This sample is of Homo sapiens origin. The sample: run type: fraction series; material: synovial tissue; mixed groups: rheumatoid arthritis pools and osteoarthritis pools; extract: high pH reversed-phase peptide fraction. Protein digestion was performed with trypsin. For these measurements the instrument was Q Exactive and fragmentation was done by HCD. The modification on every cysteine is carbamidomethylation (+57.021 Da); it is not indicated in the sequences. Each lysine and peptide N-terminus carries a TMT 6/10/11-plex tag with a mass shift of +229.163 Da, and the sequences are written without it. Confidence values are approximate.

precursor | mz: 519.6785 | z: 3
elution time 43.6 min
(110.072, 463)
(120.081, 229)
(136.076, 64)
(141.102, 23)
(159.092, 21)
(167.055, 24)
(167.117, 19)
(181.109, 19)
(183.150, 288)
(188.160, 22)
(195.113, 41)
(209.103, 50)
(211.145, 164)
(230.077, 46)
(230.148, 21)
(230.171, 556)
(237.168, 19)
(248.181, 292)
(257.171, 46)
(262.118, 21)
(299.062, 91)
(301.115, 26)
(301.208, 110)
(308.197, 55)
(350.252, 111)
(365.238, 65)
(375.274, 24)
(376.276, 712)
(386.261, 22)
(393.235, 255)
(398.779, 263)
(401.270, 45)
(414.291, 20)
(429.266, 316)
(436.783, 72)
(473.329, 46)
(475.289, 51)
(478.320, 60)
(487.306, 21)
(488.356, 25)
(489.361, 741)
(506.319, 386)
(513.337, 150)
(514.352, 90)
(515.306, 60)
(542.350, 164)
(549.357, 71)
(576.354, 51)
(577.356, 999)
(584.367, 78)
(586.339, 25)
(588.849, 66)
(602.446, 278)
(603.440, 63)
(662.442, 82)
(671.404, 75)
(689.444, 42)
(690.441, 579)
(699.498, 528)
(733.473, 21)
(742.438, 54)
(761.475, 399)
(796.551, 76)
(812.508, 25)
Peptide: YLAIAPPIIK (99%)
Modifications: only the fixed ones; Elemental formula: C71[13C]8H131N13[15N]2O16; Monoisotopic mass: 1556.0107 Da; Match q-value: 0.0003; Protein match: DNA damage-binding protein 1 (DDB1, Q16531); Measured neutral mass: 1556.014 Da; Order not shown by the fragments: none
Fragment assignments: imm(Y) at 136.076 | internal-PP-CO at 167.117 | internal-PI-CO at 183.150 | internal-PP at 195.113 | internal-PI at 211.145 | intact tag at 230.171 | internal-PPI at 308.197 | y4²⁺ at 350.252 | a1 at 365.238 | y1 at 376.276 | b1 at 393.235 | y5²⁺ at 398.779 | a2 at 478.320 | y2 at 489.361 | b2 at 506.319 | a3 at 549.357 | b3 at 577.356 | y3 at 602.446 | a4 at 662.442 | b4 at 690.441 | y4 at 699.498 | b5 at 761.475 | y5 at 796.551